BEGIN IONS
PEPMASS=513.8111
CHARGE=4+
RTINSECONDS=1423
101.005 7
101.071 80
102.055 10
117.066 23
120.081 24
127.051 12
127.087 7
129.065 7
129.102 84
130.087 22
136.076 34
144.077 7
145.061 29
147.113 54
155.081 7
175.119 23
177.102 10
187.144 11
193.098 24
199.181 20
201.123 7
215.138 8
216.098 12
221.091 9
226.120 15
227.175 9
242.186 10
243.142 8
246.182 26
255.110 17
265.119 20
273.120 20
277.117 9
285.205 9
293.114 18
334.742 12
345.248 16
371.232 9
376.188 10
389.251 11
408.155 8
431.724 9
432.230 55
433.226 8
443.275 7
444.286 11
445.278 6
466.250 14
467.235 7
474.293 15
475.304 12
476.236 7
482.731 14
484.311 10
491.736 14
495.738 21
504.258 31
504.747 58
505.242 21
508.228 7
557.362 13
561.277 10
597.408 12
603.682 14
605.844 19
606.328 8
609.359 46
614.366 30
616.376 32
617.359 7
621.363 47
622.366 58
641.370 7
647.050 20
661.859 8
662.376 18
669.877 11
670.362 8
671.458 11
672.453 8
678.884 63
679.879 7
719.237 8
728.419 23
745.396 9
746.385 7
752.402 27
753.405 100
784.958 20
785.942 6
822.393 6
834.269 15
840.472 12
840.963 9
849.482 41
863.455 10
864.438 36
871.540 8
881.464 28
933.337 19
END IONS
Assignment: ILKELVENDRIIGGINKK
P(correct): 0.99
Mods: none | Formula: C91H162N26O27 | Theoretical neutral mass: 2051.2103 Da | Error: +2.4 ppm | Matched intensity: 31% | Bonds covered: 12 of 17 | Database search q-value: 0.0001 | Protein: UDP-N-acetyl-D-mannosamine dehydrogenase (wecC, Q6LZC3) | Species: Methanococcus maripaludis | Neutral mass: 2051.215 Da | Order taken from the database: N8-R10, G13-I15, N16-K17
What each peak is:
m/z 147.113: y1
m/z 389.251: y3
m/z 616.376: y6
m/z 614.366: y11²⁺
m/z 678.884: y12²⁺
m/z 728.419: y13²⁺
m/z 784.958: y14²⁺
m/z 849.482: y15²⁺
m/z 609.359: y16³⁺
m/z 647.050: y17³⁺
m/z 227.175: b2
m/z 484.311: b4
m/z 597.408: b5
m/z 605.844: b10²⁺
m/z 662.376: b11²⁺
m/z 129.102: y1-H2O
m/z 130.087: y1-NH3
m/z 669.877: y12-H2O²⁺
m/z 670.362: y12-NH3²⁺
m/z 840.472: y15-H2O²⁺
m/z 840.963: y15-NH3²⁺
m/z 199.181: a2
m/z 371.232: internal LKE
m/z 102.055: imm E
Probable co-eluting peptide: GSQMFEVVK (2+, m/z 512.76): b2 145.061, y2 246.182, b3 273.120, y3 345.248, y4 474.293, y5 621.363, y6 752.402

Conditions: The study covers Nitratidesulfovibrio vulgaris str. Hildenborough and Methanococcus maripaludis S2. Sample details: treatment: monoculture; material: whole cells; medium: CCMA medium, anaerobic, 37 °C; time: stationary phase. The proteins were cleaved with trypsin. Fragment spectra were generated by HCD and measured on Orbitrap Exploris 480.